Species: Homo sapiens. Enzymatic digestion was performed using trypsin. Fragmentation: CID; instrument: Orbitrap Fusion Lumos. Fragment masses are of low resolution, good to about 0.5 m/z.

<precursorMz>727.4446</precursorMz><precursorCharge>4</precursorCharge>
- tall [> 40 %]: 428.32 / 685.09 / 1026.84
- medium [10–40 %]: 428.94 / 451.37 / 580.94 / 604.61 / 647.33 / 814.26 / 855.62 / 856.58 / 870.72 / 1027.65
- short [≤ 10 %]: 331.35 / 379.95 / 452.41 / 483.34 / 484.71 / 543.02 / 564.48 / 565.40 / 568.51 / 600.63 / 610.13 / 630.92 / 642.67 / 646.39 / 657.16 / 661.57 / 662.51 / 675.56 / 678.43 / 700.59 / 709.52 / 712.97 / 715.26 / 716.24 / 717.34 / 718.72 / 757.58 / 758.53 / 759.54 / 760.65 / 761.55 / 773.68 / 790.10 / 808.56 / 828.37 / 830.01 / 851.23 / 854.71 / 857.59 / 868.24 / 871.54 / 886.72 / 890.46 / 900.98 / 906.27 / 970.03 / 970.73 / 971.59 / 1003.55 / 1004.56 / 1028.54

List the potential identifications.
[TMTpro]-TLVAVERPLDDIIAQLPPPIK[TMTpro]
Confidence: 0.99

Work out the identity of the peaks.
451.37 y1, 564.48 y2, 661.57 y3, 331.35 y3++, 758.53 y4, 379.95 y4++, 855.62 y5, 428.32 y5++, 814.26 b12++, 870.72 b13++, 906.27 b14++, 970.03 b15++, 1026.84 b16++, 452.41 y1 M+1, 565.40 y2 M+1, 662.51 y3 M+1, 759.54 y4 M+1, 856.58 y5 M+1

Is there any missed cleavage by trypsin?
None were missed.

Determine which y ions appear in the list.
y1, y2, y3, y4 and y5.

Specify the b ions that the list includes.
b12, b13, b14, b15 and b16.

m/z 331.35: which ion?
That's y3++ at m/z 331.35, in other words the last 3 residues (PIK), charge 2+.